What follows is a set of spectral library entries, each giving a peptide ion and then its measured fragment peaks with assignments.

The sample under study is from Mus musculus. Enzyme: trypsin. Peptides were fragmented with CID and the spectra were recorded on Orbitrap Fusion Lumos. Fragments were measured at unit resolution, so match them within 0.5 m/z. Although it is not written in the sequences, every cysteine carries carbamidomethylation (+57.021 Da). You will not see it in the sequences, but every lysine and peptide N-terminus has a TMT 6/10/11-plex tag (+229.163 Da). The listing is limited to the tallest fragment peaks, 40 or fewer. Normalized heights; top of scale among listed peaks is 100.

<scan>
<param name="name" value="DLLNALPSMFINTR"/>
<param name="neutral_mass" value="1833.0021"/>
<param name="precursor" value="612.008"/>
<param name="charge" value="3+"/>
<mz>343.39 378.90 390.20 417.20 435.47 474.33 483.11 483.79 499.22 503.35 517.25 518.26 539.89 546.79 555.50 565.73 576.24 584.27 592.92 594.25 595.32 600.39 603.33 650.34 651.34 666.64 685.34 686.50 723.11 755.59 756.37 757.47 781.21 807.34 869.37 870.42 947.29 948.35 965.38 966.51</mz>
<intensity>14.9 68.9 6.0 56.6 72.5 30.7 97.4 100.0 10.2 9.6 7.5 5.3 5.1 7.0 6.0 8.2 5.4 73.8 5.9 23.0 9.1 20.4 33.2 15.2 8.0 16.8 23.2 7.5 13.6 6.8 71.7 41.5 6.0 87.9 66.6 45.0 12.4 11.8 90.4 81.4</intensity>
<annotation>"b(4)++" "" "y(3)" "" "" "" "y(8)++" "" "" "y(4)" "" "" "y(9)++" "" "" "" "" "" "b(9)++" "" "" "" "" "y(5)" "y(5) isotope" "b(10)++" "b(4)" "b(4) isotope" "b(11)++" "" "b(5)" "b(5) isotope" "y(6)" "" "b(6)" "b(6) isotope" "" "" "y(8)" ""</annotation>
</scan>
P(correct): 99%

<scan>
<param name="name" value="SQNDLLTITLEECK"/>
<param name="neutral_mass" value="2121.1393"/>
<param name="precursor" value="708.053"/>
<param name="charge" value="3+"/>
<mz>344.16 376.31 492.27 501.34 536.24 548.77 558.08 599.36 600.60 608.18 611.22 612.26 619.87 621.52 655.80 664.19 665.19 671.64 674.38 685.75 686.65 687.37 690.39 695.88 696.60 698.72 720.38 729.32 757.27 794.16 795.18 803.38 817.15 873.83 883.46 900.29 907.41 1012.30 1114.65 1200.58</mz>
<intensity>5.8 26.2 11.6 10.6 55.6 27.7 8.4 52.3 22.9 31.1 6.6 7.9 10.7 7.2 100.0 6.0 42.7 8.4 7.7 7.7 17.7 6.1 8.7 9.6 8.2 8.2 8.0 26.7 8.4 60.8 6.8 12.0 33.3 7.4 9.6 13.6 7.6 9.6 27.8 15.3</intensity>
<annotation>"" "y(1)" "b(7)-H2O++" "b(7)++" "y(2)" "b(8)-H2O++" "b(8)++" "b(9)-H2O++" "" "b(9)++" "" "y(8)++" "" "" "b(10)-H2O++" "" "y(3)" "" "b(4)" "" "" "" "" "" "" "" "b(11)-H2O++" "b(11)++" "" "y(4) or b(12)++" "" "" "" "b(13)++" "b(6)-NH3" "b(6)" "y(5)" "" "b(8)" ""</annotation>
</scan>
P(correct): 99%

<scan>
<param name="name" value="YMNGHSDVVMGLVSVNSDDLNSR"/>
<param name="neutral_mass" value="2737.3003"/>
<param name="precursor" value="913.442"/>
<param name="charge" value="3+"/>
<mz>477.36 517.89 567.50 604.29 617.06 627.92 682.35 684.52 711.08 719.18 753.71 767.69 773.21 774.20 806.32 817.15 851.38 852.00 860.48 861.25 880.57 881.75 895.79 901.26 902.20 904.43 920.27 944.26 952.39 967.43 1010.44 1019.30 1106.50 1107.50 1131.79 1182.26 1182.96 1205.56 1206.46 1207.35</mz>
<intensity>16.0 14.2 30.4 13.1 55.7 11.6 26.2 15.3 95.5 10.7 34.6 100.0 13.3 12.6 18.7 71.0 26.2 31.6 25.1 18.6 10.5 70.0 11.9 60.9 15.8 15.0 17.1 10.6 44.4 30.9 13.3 16.1 32.6 38.3 13.1 15.6 12.0 18.4 17.9 11.9</intensity>
<annotation>"" "b(7)++" "b(8)++" "y(5)" "b(9)++" "" "b(10)++ or y(19)+++" "" "b(11)++" "y(6)" "y(14)++" "b(12)++" "" "" "y(7)" "b(13)++" "b(14)-H2O++" "" "b(14)++" "" "" "" "" "" "" "" "y(8)" "" "" "b(16)++" "b(17)++" "y(9)" "y(10)" "" "" "b(20)++" "" "y(11)" "" ""</annotation>
</scan>
P(correct): 99%